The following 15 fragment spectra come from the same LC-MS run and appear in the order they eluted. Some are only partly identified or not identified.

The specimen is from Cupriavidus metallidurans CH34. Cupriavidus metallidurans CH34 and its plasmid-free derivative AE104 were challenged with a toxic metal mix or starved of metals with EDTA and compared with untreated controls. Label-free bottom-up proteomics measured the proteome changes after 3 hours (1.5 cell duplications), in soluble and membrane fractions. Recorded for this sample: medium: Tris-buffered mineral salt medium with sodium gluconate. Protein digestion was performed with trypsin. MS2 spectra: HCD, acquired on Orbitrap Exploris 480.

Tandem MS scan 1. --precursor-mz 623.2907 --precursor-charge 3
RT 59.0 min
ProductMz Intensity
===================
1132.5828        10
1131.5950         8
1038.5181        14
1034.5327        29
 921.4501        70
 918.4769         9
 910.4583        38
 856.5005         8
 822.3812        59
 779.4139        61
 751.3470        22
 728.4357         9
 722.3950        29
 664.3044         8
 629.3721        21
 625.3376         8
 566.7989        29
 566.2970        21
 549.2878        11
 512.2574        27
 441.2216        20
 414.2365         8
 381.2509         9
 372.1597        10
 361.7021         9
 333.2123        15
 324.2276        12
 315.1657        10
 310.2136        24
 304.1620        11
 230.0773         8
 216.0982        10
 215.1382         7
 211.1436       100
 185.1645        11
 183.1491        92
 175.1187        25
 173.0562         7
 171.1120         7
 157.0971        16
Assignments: 175.12: y1, 304.16: y2, 441.22: y3, 512.26: y4, 625.34: y5, 722.40: y6, 361.70: y6^2, 779.41: y7, 910.46: y8, 1038.52: y9, 157.10: b2, 230.08: internal GN[+0.9840]G
Rank 1: VGN[+0.9840]GLDDGTQMGPLAHER, 90%
Source protein: Succinate-semialdehyde dehydrogenase (gabD, Q1LG97)
Location: 312-329

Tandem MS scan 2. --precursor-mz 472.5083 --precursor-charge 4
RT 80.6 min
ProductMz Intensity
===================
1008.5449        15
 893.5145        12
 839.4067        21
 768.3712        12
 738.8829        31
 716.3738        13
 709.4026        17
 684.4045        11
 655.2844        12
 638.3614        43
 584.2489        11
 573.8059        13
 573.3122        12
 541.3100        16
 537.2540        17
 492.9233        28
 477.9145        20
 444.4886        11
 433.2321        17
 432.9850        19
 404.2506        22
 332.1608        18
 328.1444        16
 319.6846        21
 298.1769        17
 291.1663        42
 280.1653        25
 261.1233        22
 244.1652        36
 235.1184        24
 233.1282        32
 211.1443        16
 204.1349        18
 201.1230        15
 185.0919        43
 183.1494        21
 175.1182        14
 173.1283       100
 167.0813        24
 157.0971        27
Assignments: no ion series assigned
Rank 1: no confident match

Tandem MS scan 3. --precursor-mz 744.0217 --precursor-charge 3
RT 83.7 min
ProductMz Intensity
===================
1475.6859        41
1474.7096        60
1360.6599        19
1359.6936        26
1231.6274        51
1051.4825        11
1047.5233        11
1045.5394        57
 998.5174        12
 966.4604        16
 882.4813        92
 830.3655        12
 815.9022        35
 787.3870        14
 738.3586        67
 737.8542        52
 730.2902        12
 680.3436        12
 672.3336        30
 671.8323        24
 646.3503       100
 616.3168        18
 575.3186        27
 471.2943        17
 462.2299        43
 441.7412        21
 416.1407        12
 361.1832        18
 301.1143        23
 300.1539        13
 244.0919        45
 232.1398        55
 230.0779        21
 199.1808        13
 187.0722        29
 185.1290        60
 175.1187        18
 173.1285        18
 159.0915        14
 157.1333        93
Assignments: 175.12: y1, 232.14: y2, 361.18: y3, 462.23: y4, 575.32: y5, 646.35: y6, 882.48: y8, 441.74: y8^2, 1045.54: y9, 1231.63: y10, 616.32: y10^2, 1359.69: y11, 680.34: y11^2, 1474.71: y12, 737.85: y12^2, 787.39: y13^2, 815.90: y14^2, 185.13: b2, 300.15: b3, 671.83: y11-NH3^2, 157.13: a2, 738.36: prec-NH3^3, 187.07: internal AD, 230.08: internal DGG, 244.09: internal N[+0.9840]Q, 301.11: internal ADGG, 159.09: immonium W, 672.33: y11-NH3^2+i
Rank 1: IADGGGEGVN[+0.9840]QWYHVALTEGR, 90%; else IADGGGEGVNQ[+0.9840]WYHVALTEGR, 5%
Source protein: Pseudouridine synthase (Rmet_2034, Q1LLR3)
Location: 401-421

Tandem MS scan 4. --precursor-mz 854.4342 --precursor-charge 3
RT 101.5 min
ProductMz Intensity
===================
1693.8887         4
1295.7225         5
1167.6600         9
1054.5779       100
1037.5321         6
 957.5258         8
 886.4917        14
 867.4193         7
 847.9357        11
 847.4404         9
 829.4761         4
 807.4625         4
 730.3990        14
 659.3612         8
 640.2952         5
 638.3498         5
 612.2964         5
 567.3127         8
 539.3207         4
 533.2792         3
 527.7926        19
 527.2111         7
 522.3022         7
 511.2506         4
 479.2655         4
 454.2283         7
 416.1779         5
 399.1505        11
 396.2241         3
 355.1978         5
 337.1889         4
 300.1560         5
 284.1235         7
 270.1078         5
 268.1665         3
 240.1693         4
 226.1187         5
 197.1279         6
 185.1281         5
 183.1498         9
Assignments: 522.30: y4, 659.36: y5, 730.40: y6, 886.49: y8, 957.53: y9, 479.27: y9^2, 1054.58: y10, 527.79: y10^2, 1167.66: y11, 1295.72: y12, 847.44: y16^2, 185.13: b2, 300.16: b3, 454.23: b5, 567.31: b6, 638.35: b7, 867.42: b9, 539.32: a6, 226.12: internal PAG, 268.17: internal GPI, 270.11: internal DGP, 284.12: internal DPA, 396.22: internal PIAN, 399.15: internal DPAD, 511.25: internal PIAND, 527.21: internal PADDQ, 533.28: internal PAGVAH, 640.30: internal PADDQL, 847.94: y16^2+i
Rank 1: LADGPIANDPADDQLPAGVAHYIAR via the M+1 peak, 99%
Source protein: Probable nicotinate-nucleotide adenylyltransferase (nadD, Q1LQA8)
Location: 204-228

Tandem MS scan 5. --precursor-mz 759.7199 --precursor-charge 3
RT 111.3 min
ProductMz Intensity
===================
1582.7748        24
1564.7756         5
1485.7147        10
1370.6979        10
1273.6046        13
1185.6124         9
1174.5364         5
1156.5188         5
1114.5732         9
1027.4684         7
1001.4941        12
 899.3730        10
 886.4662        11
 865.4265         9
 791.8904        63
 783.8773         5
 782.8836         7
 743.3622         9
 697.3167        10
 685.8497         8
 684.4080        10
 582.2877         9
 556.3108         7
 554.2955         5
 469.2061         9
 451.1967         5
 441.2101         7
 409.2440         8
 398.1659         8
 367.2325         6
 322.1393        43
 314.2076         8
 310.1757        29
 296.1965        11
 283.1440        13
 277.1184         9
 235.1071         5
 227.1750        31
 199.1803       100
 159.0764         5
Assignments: 310.18: y2, 409.24: y3, 556.31: y4, 684.41: y5, 886.47: y7, 1001.49: y8, 1114.57: y9, 1185.61: y10, 1370.70: y12, 685.85: y12^2, 1485.71: y13, 743.36: y13^2, 1582.77: y14, 791.89: y14^2, 865.43: y15^2, 227.18: b2, 314.21: b3, 1564.78: y14-H2O, 782.88: y14-H2O^2, 296.20: b3-H2O, 367.23: b4-H2O, 199.18: a2, 159.08: internal SA, 235.11: internal AY, 322.14: internal SAY, 398.17: internal PN[+0.9840]GQ, 469.21: internal SAYF, 582.29: internal PN[+0.9840]GQAL
Rank 1: LISAYFPN[+0.9840]GQALDSDKFVYK, 99%
Source protein: Exodeoxyribonuclease III (Xth) (xthA2, Q1LP51)
Location: 109-128

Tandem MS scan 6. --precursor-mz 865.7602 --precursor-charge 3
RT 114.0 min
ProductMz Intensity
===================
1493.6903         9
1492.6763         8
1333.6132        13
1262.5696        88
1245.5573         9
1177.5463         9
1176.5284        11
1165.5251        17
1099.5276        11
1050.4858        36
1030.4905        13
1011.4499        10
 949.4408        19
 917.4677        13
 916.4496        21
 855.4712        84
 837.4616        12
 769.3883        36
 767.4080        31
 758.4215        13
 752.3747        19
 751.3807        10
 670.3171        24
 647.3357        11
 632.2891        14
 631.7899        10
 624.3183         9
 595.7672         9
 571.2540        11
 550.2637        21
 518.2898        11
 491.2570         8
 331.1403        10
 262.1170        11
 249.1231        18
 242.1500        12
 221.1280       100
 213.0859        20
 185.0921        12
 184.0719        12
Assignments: 491.26: y4, 758.42: y7, 855.47: y8, 249.12: b2, 916.45: b10, 837.46: y8-H2O, 221.13: a2
Rank 1: TFGNGGPTIAMN[+0.9840]AHGDVVPPGLGWTK, 30%; else TFGN[+0.9840]GGPTIAMNAHGDVVPPGLGWTK, 30%

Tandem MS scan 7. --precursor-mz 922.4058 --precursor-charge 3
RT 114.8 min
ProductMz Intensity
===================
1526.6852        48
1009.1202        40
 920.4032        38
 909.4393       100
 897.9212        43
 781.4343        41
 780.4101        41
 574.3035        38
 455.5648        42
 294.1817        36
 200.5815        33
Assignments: 294.18: y2, 780.41: y7, 909.44: b9
Rank 1: LPPAC[+57.0215]APAMVAC[+57.0215]DDN[+0.9840]GTNEGAMNLFK, 45%; else LPPAC[+57.0215]APAMVAC[+57.0215]DDNGTN[+0.9840]EGAMNLFK, 10%

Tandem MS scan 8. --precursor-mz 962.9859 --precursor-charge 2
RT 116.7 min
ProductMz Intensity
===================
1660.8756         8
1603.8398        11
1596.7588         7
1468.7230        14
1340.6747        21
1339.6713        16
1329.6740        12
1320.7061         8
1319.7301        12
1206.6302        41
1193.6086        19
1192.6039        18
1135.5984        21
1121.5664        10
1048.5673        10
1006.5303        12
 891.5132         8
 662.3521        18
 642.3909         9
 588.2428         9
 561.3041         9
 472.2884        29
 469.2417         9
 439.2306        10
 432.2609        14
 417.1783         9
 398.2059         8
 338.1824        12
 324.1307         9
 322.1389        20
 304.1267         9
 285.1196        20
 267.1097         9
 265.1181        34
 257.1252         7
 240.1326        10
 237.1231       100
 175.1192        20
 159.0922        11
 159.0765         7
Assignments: 175.12: y1, 472.29: y4, 642.39: y6, 240.13: b3-H2O, 439.23: b5-H2O
Rank 1: GLSAQQFADDTFGLPTVR via the M+2 peak, 60%

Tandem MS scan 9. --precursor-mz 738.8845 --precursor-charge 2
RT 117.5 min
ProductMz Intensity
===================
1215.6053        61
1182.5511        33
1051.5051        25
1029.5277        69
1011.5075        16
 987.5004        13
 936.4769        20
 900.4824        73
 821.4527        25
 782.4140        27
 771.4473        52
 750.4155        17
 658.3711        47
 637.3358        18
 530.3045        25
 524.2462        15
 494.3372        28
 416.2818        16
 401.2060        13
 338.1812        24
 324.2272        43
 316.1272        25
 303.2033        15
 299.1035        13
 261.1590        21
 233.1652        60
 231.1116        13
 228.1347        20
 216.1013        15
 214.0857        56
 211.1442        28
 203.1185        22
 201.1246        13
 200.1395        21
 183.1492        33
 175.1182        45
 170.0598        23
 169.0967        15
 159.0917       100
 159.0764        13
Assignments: 175.12: y1, 530.30: y5, 658.37: y6, 771.45: y7, 900.48: y8, 1029.53: y9, 1215.61: y10, 261.16: b2, 1011.51: y9-H2O, 233.17: a2, 316.13: internal WE, 159.09: immonium W
Rank 1: LFWEELQNAGLR via the M+1 peak, 99%
Source protein: Heat shock protein (Hsp33-like) (hslO, Q1LPI2)
Location: 245-256

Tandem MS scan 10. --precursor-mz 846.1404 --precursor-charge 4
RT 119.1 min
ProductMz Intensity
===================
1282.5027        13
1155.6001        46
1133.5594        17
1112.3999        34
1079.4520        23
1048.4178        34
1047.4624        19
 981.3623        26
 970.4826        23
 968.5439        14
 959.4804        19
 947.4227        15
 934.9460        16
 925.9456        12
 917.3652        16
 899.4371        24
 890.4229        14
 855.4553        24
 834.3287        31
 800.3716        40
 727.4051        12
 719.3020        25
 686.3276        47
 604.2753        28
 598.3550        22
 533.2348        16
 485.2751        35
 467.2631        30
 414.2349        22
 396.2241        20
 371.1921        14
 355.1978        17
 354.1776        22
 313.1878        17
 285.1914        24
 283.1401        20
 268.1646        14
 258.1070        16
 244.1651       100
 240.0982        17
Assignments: 244.17: y2, 533.23: y4, 604.28: y5, 719.30: y6, 834.33: y7, 981.36: y8, 1112.40: y9, 1282.50: y11, 1079.45: y20^2, 313.19: b4, 414.23: b5, 485.28: b6, 598.36: b7, 727.41: b8, 855.46: b9, 968.54: b10, 355.20: y3-H2O, 917.37: y8-CH4SO, 396.22: b5-H2O, 467.26: b6-H2O, 285.19: a4, 240.10: internal EQ-H2O, 258.11: internal EQ, 371.19: internal IEQ
Rank 1: AGALTAIEQINAAGGAN[+0.9840]GNKFEAVMM[+15.9949]DDAC[+57.0215]EPK, 65%; else AGALTAIEQINAAGGANGN[+0.9840]KFEAVMM[+15.9949]DDAC[+57.0215]EPK, 15%; else AGALTAIEQINAAGGAN[+0.9840]GNKFEAVM[+15.9949]MDDAC[+57.0215]EPK, 5%
Source protein: Leucine/isoleucine/valine transporter subunit, periplasmic-binding component of ABC superfamily (livK1, Q1LKG9)
Location: 52-84

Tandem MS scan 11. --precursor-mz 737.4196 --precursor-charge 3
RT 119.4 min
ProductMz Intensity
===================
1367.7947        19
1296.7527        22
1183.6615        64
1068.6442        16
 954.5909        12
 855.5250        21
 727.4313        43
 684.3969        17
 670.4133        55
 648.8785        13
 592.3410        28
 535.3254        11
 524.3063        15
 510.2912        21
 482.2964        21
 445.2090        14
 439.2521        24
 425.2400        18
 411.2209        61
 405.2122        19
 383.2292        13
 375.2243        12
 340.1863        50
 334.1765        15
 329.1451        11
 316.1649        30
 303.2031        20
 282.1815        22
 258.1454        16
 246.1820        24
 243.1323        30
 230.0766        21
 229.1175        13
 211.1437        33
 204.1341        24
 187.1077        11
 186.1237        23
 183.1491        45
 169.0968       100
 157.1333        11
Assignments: 246.18: y2, 375.22: y3, 670.41: y6, 1183.66: y10, 592.34: y10^2, 1296.75: y11, 648.88: y11^2, 1367.79: y12, 684.40: y12^2, 169.10: b2, 282.18: b3, 411.22: b4, 510.29: b5, 383.23: a4, 482.30: a5, 183.15: internal PI-CO, 187.11: internal SV, 211.14: internal PI, 229.12: internal EV, 243.13: internal IE, 258.15: internal SVA, 316.16: internal VFS-H2O, 334.18: internal VFS, 340.19: internal PIE, 405.21: internal FSVA, 425.24: internal PVVE, 439.25: internal PIEV, 524.31: internal PVVEV
Rank 1: APIEVFSVAINNVK[+58.0055]PVVEVK, 70%

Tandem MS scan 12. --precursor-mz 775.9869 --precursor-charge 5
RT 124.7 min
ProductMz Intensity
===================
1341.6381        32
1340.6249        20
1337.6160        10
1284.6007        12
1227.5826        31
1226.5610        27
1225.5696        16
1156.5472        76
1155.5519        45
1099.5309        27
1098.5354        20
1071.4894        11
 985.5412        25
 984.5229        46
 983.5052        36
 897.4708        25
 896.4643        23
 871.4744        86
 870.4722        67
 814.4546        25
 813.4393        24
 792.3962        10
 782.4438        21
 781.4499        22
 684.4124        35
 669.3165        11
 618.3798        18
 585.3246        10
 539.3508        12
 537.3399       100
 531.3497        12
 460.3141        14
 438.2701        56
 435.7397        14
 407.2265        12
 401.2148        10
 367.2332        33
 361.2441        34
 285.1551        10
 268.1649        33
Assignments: 1071.49: y8, 1284.60: y10, 1337.62: b13, 669.32: b13^2, 1098.54: y20-NH3^2
Rank 1: ALIDWHAAEGTDGIVIVGTTGESPTVNVDEHC[+57.0215]ELIR via the M+1 peak, 40%

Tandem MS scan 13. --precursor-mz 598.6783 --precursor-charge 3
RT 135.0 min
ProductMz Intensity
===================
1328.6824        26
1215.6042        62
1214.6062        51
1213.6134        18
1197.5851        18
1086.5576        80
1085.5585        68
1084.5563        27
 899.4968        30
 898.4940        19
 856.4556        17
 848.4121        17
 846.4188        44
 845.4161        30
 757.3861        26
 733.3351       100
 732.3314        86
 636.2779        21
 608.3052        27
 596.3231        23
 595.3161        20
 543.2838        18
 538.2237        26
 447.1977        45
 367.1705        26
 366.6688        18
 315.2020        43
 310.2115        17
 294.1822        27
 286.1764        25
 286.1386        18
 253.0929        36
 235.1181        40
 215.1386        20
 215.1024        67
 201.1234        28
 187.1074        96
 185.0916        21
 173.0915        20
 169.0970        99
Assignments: 315.20: y3, 757.39: y7, 856.46: y8, 1086.56: y10, 173.09: b2, 286.18: b3, 201.12: y2-NH3
Rank 1: TALIPLVMVVN[+0.9840]NNVPAK, 30%; else TALIPLVMVVNN[+0.9840]NVPAK, 30%; else TALIPLVMVVNNN[+0.9840]VPAK, 25%
Source protein: Extra-cytoplasmatic solute receptor (bug, Q1LFC4)
Location: 151-167

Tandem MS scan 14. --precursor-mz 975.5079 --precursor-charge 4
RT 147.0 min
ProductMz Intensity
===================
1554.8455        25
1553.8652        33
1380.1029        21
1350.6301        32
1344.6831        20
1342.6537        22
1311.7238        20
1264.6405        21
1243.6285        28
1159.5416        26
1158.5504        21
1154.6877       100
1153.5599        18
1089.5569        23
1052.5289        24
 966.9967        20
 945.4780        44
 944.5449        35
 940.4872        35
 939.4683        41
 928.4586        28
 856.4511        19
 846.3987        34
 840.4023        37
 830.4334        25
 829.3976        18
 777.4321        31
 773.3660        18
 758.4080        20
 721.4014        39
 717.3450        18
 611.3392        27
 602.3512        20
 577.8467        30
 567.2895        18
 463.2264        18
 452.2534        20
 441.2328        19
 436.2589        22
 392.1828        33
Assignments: 602.35: y5, 944.54: y8, 1154.69: y10, 577.85: y10^2, 721.40: b8, 1264.64: b13, 967.00: b19^2, 1344.68: y25-H2O^2
Rank 1: HLALASGAIQC[+57.0215]AATTVETHVAWNAN[+0.9840]GVPITQIVQLDK, 45%; else HLALASGAIQC[+57.0215]AATTVETHVAWN[+0.9840]ANGVPITQIVQLDK, 10%

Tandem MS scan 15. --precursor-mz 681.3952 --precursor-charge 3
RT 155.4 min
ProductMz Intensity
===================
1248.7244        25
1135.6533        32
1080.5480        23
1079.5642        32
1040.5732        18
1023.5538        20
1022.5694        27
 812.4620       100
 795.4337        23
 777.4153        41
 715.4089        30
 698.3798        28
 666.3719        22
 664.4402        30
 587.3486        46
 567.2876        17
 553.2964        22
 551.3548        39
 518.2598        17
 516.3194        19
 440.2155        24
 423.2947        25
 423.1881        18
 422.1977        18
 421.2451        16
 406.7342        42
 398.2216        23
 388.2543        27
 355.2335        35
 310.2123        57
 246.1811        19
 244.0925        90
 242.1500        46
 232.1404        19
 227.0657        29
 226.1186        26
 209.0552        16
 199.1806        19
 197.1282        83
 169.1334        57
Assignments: 246.18: y2, 388.25: y4, 516.32: y5, 587.35: y6, 715.41: y7, 812.46: y8, 406.73: y8^2, 1022.57: y10, 1135.65: y11, 1248.72: y12, 244.09: b2, 440.22: b4, 553.30: b5, 666.37: b6, 698.38: y7-NH3, 795.43: y8-NH3, 398.22: y8-NH3^2, 227.07: b2-NH3, 422.20: b4-H2O, 423.19: b4-NH3, 777.42: b7-NH3, 169.13: internal PV-CO, 197.13: internal PV, 226.12: internal QP, 242.15: internal LQ, 310.21: internal PVI, 355.23: internal ILQ, 421.25: internal LD[-18.0106]LP, 423.29: internal PVIL, 551.35: internal PVILQ, 567.29: internal PQAQAA, 664.44: internal PVILQL
Rank 1: DQPVILQLLD[-18.0106]LPQAQAAVK, 80%